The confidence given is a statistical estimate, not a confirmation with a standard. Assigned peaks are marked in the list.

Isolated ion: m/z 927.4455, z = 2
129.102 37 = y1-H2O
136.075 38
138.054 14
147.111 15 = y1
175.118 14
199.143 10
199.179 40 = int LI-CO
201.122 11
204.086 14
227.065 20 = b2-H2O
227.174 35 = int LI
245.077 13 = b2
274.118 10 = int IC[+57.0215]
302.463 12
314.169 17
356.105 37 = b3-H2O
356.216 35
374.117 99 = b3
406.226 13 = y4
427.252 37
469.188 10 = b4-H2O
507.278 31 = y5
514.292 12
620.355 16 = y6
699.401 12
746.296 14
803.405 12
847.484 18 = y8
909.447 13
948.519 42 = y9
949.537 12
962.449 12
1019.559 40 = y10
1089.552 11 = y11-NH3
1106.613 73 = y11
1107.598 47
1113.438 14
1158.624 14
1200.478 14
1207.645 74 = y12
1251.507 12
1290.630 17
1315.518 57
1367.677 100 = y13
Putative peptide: EDEIC[+57.0215]TSATNLITSATK, probability 99%
Mods: carbamidomethylation on C5 | Monoisotopic mass: 1852.8724 Da | Precursor mass error: +2.2 ppm | Backbone bonds with an ion: 12 of 16 | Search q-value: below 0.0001 | Protein: Eukaryotic translation initiation factor 4 gamma 3-like (A0A7M6UG08) | Protein's organism: Nasonia vitripennis | Observed mass: 1852.876 Da

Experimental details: The sample material stems from Nasonia vitripennis. Enzyme: trypsin. The measurements were made on Q Exactive HF.